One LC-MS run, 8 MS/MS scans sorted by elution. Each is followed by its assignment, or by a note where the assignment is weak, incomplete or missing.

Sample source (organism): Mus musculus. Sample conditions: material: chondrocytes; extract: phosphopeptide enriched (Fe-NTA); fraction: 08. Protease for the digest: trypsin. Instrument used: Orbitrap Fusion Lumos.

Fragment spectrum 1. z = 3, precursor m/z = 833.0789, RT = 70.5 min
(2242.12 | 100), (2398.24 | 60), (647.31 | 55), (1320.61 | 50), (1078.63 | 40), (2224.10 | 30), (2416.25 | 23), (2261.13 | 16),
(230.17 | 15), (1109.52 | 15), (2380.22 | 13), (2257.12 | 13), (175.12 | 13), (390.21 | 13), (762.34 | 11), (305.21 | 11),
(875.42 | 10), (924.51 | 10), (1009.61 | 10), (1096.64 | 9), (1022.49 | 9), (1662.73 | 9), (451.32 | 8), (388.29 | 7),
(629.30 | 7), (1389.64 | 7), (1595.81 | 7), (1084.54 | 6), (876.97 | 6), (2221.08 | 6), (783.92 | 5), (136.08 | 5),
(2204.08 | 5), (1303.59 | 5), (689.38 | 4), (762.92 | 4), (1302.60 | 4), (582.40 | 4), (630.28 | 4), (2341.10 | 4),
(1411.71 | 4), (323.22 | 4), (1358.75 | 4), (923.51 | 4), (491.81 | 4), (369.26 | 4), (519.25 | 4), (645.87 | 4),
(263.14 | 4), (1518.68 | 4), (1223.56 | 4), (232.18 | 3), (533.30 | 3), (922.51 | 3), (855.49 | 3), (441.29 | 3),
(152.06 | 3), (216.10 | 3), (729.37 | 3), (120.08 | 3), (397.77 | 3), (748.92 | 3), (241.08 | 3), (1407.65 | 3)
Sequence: (+304.21)-K(+304.21)GSES(+79.97)PNSFLDQESQR
Match confidence: firm, 98%
Monoisotopic mass: 2496.2143 Da
Mass error: +0.2 ppm
From protein: Connector enhancer of kinase suppressor of ras 3 (Cnksr3, Q8BMA3)
Neutral mass: 2496.215 Da
Fragment matches: imm. F 120.08, y1 175.12, tag ion 305.21, b1²⁺ 369.26, y3 390.21, b2²⁺ 397.77, b3²⁺ 441.29, y4 519.25, y5-H2O 629.30, y5-NH3 630.28, b7-H3PO4²⁺ 645.87, y5 647.31, b8-H3PO4²⁺ 689.38, b8-H2O²⁺ 729.37, y6 762.34, b9-H3PO4²⁺ 762.92, y7 875.42, b11-H3PO4²⁺ 876.97, y8 1022.49, y9 1109.52, y10 1223.56, y11-H2O 1302.60, y11-NH3 1303.59, y11 1320.61, y12-H3PO4 1389.64, y13-H3PO4 1518.68, y15-H3PO4 1662.73

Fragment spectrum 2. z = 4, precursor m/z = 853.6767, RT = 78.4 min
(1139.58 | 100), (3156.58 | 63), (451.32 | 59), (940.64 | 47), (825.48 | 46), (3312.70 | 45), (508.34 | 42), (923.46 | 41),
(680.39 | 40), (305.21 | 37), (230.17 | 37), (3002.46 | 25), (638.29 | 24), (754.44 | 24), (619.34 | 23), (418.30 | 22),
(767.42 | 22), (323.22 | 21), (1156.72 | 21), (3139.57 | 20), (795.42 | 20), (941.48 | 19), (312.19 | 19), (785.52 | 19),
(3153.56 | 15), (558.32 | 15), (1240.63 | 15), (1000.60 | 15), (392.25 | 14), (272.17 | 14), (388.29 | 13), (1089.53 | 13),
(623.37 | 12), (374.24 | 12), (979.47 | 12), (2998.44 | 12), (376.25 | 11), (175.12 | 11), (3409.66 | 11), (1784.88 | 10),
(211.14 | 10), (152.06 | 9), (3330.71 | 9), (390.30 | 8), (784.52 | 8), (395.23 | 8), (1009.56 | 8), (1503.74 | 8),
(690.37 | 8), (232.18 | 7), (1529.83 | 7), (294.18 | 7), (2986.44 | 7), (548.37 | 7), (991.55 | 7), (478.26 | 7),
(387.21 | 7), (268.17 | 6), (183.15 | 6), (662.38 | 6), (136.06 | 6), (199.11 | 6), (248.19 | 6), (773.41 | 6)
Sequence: (+304.21)-LFDDS(+79.97)DEK(+304.21)EDEEDTDGK(+304.21)K(+304.21)
Match confidence: good, 90%
Monoisotopic mass: 3410.6760 Da
Mass error: +0.5 ppm
From protein: 17S U2 SnRNP complex component HTATSF1 (Htatsf1, Q8BGC0)
Neutral mass: 3410.678 Da
Fragment matches: tag ion 305.21, a1 390.30, b1 418.30, y1 451.32, b3-H2O 662.38, b3 680.39, a4 767.42, b4 795.42, y3 940.64, b6-H3PO4 979.47, y5 1156.72, y8 1529.83, b10-H3PO4 1784.88

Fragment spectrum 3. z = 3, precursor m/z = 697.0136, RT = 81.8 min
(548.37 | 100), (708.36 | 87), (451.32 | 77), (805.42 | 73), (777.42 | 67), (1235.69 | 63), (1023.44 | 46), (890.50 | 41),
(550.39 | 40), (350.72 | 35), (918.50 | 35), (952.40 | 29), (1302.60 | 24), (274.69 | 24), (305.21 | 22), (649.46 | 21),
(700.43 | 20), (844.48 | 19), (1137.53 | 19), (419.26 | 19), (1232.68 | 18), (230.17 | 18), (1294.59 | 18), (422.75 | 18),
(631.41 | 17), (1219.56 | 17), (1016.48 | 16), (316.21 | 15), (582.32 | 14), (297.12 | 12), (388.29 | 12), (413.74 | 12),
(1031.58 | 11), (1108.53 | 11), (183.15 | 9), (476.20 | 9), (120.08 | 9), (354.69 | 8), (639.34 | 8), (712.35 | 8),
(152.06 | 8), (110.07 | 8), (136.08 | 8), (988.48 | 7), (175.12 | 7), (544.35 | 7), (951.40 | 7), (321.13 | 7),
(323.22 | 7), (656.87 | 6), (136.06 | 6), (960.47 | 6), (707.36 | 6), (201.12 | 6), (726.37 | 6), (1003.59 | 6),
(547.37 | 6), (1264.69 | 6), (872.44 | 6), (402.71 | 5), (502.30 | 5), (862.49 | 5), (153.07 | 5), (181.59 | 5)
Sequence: (+304.21)-NYGS(+79.97)PLISGST(+79.97)PK(+304.21)
Match confidence: good, 95%
Monoisotopic mass: 2088.0191 Da
Mass error: -0.1 ppm
From protein: Mediator of RNA polymerase II transcription subunit 1 (Med1, Q925J9)
Neutral mass: 2088.019 Da
Fragment matches: imm. Y 136.08, int. IS 201.12, y2²⁺ 274.69, tag ion 305.21, y3-H3PO4²⁺ 316.21, b1 419.26, y1 451.32, y2 548.37, b2 582.32, y3-H3PO4 631.41, b3 639.34, b4-H3PO4 708.36, b5-H3PO4 805.42, y6-H3PO4 862.49, b6-H3PO4 918.50, y6 960.47, a6 988.48, b6 1016.48, b7-H3PO4 1031.58

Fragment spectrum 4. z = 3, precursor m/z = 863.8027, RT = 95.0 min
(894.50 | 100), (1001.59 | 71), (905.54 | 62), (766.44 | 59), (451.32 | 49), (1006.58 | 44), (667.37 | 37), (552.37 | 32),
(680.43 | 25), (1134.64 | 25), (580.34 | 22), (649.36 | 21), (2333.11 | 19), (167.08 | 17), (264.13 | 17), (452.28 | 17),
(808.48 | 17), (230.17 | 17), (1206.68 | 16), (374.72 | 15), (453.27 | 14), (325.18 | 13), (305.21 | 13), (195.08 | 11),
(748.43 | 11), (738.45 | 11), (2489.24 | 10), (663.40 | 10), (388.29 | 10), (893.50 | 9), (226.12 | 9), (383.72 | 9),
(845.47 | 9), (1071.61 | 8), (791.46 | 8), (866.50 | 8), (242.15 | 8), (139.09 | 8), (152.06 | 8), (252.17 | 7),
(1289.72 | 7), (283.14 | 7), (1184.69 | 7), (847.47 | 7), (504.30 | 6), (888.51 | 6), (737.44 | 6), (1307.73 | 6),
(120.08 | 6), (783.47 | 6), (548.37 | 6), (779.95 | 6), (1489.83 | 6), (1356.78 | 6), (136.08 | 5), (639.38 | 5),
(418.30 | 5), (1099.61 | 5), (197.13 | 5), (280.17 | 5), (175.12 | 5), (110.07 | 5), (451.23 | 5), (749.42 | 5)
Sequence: (+304.21)-FQSVQIQATLS(+79.97)PPQQTK(+304.21)
Match confidence: firm, 99%
Monoisotopic mass: 2588.3860 Da
Mass error: +0.1 ppm
From protein: ATP-dependent RNA helicase DHX29 (Dhx29, Q6PGC1)
Neutral mass: 2588.386 Da
Fragment matches: imm. F 120.08, int. PQ 226.12, int. QI 242.15, tag ion 305.21, int. PPQQ 451.23, y1 451.32, b1 452.28, y5²⁺ 453.27, y2 552.37, b2 580.34, a3 639.38, b3-H2O 649.36, y3-NH3 663.40, b3 667.37, y3 680.43, a4 738.45, b4-H2O 748.43, b4-NH3 749.42, b4 766.44, y4-NH3 791.46, y4 808.48, a5 866.50, y5-NH3 888.51, b5 894.50, y5 905.54, y7-H3PO4 1071.61, y8-H3PO4 1184.69, b8 1206.68, b9-H2O 1289.72, b9 1307.73, y10-H3PO4 1356.78, b11-H3PO4 1489.83

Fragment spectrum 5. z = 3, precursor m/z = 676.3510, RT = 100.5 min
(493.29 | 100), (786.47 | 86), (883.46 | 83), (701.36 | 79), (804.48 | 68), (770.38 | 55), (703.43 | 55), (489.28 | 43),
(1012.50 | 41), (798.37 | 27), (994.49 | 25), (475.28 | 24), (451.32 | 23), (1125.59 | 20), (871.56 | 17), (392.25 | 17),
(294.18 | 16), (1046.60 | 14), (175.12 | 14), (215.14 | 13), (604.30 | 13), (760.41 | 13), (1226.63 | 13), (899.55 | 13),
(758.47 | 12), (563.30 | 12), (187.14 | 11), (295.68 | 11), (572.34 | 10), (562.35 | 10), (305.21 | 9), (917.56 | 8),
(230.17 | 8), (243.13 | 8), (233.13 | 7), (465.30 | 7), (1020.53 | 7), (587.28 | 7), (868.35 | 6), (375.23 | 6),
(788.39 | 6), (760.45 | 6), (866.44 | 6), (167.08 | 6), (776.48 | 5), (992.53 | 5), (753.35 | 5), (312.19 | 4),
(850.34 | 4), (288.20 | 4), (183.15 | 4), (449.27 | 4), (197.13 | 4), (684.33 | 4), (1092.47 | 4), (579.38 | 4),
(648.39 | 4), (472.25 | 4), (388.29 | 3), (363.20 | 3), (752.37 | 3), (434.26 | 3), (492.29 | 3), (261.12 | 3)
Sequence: (+304.21)-STPLTLEIS(+79.97)PDNSLR
Match confidence: firm, 99%
Monoisotopic mass: 2026.0308 Da
Mass error: +0.2 ppm
From protein: E3 ubiquitin-protein ligase PDZRN3 (Pdzrn3, Q69ZS0)
Neutral mass: 2026.031 Da
Fragment matches: y1 175.12, int. LT-CO 187.14, int. LT-H2O 197.13, int. LT 215.14, int. LE 243.13, y2 288.20, int. TPL-H2O 294.18, tag ion 305.21, int. TPL 312.19, y3 375.23, b1 392.25, a2 465.30, y4-NH3 472.25, b2-H2O 475.28, y4 489.28, b2 493.29, a3 562.35, y10-H3PO4²⁺ 563.30, b3-H2O 572.34, y5-NH3 587.28, y5 604.30, y6-NH3 684.33, y6 701.36, b4 703.43, y7-H3PO4 770.38, a5 776.48, b5-H2O 786.47, b5 804.48, y7-H2O 850.34, y7 868.35, y8-H3PO4 883.46, b6-H2O 899.55, b6 917.56, y9-H3PO4 1012.50, b7 1046.60, y9-H2O 1092.47, y10-H3PO4 1125.59, y11-H3PO4 1226.63

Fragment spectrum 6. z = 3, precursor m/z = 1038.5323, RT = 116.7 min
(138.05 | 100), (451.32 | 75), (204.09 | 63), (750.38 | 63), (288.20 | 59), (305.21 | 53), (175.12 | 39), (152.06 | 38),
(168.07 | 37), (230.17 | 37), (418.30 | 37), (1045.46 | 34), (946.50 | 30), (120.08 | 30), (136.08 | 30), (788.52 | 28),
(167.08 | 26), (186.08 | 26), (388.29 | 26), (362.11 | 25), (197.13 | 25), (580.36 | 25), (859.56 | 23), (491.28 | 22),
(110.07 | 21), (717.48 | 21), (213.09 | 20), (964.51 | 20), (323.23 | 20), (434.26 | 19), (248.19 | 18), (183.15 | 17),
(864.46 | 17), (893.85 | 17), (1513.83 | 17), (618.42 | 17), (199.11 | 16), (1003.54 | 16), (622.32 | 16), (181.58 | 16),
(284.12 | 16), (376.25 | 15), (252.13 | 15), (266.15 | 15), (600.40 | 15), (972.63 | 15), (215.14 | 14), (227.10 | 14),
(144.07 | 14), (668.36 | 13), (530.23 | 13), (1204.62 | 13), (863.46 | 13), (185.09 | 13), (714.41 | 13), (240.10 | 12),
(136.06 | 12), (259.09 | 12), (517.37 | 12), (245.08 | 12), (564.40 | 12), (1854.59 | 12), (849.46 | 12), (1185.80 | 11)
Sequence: (+304.21)-EGMQLTY(+79.97)LPPSPVLAESTTPITDIR
Match confidence: fair, 80%
Not ruled out: (+304.21)-EGMQLTYLPPS(+79.97)PVLAESTTPITDIR (speculative, 5%)
The doubt is over which residue is modified.
From protein: Nardilysin (Nrdc, Q8BHG1)
Neutral mass: 3112.575 Da
Fragment matches for the leading candidate: imm. Y 136.08, y1 175.12, y2 288.20, tag ion 305.21, b1 434.26, b2 491.28, b3 622.32, y6 714.41, b4 750.38, b5 863.46, b6-H2O 946.50, b6 964.51, y9 1003.54

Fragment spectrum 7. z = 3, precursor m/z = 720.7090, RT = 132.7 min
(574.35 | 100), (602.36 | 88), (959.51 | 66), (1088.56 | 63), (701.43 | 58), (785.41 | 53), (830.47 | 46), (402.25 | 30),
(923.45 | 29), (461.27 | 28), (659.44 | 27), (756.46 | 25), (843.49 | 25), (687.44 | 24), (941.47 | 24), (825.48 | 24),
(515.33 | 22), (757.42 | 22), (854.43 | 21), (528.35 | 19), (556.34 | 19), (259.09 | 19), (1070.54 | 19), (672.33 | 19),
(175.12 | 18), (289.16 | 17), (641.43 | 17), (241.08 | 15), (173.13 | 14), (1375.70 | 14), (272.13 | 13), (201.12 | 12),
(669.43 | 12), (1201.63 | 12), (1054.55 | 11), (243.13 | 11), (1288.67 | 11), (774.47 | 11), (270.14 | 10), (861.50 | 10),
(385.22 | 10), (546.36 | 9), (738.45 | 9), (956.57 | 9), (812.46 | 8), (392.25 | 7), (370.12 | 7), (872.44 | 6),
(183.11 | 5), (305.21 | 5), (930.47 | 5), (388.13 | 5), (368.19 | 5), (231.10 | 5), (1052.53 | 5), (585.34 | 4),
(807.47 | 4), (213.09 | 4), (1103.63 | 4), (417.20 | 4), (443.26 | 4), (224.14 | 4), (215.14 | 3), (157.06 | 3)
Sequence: (+304.21)-SS(+79.97)LISSLEEEVSILNR
Match confidence: firm, 98%
Monoisotopic mass: 2159.1047 Da
Mass error: +0.2 ppm
From protein: Nuclear mitotic apparatus protein 1 (Numa1, E9Q7G0)
Neutral mass: 2159.105 Da
Fragment matches: int. IS-CO 173.13, y1 175.12, int. IS-H2O 183.11, int. IS 201.12, int. LE-CO 215.14, int. EE-CO 231.10, int. EE-H2O 241.08, int. LE 243.13, int. EE 259.09, y2-NH3 272.13, y2 289.16, tag ion 305.21, int. EEE-H2O 370.12, y3-NH3 385.22, int. EEE 388.13, b1 392.25, y3 402.25, int. SSLE 417.20, b2-H3PO4 461.27, y4 515.33, b3-H3PO4 574.35, y5-NH3 585.34, y5 602.36, b3 672.33, b4-H3PO4 687.44, y6 701.43, a4 757.42, b5-H3PO4 774.47, b4 785.41, y7-H2O 812.46, y7 830.47, b5-H2O 854.43, b6-H3PO4 861.50, b5 872.44, b6-H2O 941.47, y8 959.51, b7-H2O 1054.55, y9-H2O 1070.54, y9 1088.56, b8-H3PO4 1103.63, y10 1201.63, y11 1288.67, y12 1375.70

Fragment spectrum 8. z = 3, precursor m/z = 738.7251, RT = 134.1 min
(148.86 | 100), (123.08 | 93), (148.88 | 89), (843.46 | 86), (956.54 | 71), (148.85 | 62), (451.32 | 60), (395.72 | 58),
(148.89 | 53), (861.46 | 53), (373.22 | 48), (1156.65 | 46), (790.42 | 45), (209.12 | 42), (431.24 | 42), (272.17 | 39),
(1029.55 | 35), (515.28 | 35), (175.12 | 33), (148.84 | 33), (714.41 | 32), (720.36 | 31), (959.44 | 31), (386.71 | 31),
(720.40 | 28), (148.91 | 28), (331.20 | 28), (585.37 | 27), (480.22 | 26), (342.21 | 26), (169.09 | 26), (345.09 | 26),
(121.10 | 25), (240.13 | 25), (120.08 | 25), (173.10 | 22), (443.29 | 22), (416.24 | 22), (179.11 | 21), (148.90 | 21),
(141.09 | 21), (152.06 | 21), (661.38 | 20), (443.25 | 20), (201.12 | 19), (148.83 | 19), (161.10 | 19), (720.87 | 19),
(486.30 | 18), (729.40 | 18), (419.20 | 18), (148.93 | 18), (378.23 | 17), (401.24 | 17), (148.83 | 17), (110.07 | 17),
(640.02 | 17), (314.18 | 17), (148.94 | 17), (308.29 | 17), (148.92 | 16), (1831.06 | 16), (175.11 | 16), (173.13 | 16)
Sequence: (+304.21)-TVS(+79.97)SEAVSLLEEVITPR
Match confidence: tentative, 45%
Not ruled out: (+304.21)-TVSS(+79.97)EAVSLLEEVITPR (tentative, 40%); (+304.21)-T(+79.97)VSSEAVSLLEEVITPR (speculative, 15%)
The doubt is over which residue is modified.
From protein: RNA cytidine acetyltransferase (Nat10, Q8K224)
Neutral mass: 2213.153 Da
Fragment matches for the leading candidate: y1 175.12, y2 272.17, y3 373.22, int. SLLE 443.25, y4 486.30, y5 585.37, b4-H3PO4 661.38, y6 714.41, b5-H3PO4 790.42, y7 843.46, b6-H3PO4 861.46, y8 956.54, b6 959.44, y10 1156.65